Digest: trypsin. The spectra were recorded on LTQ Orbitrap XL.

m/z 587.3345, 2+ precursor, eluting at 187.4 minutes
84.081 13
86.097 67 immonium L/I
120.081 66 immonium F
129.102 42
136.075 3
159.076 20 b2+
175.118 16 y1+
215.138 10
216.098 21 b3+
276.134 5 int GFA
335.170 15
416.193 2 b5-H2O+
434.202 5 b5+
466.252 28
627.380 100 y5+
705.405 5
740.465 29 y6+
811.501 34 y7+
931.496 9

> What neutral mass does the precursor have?
1172.654 Da, obtained as 2 × (m/z − 1.00728).

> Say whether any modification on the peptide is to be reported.
No, none to report.

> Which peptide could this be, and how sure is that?
TGGFALPILER (prob. 0.99)

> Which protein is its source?
ATP-dependent RNA helicase RhlE (rhlE, Q88D48), residues 52 to 62.

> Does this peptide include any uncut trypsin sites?
Zero.

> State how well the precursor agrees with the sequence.
From the calculated m/z, 587.3350, an error of -0.8 ppm follows.

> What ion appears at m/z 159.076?
It is b2+ at m/z 159.076: the first 2 residues (TG), charge 1+.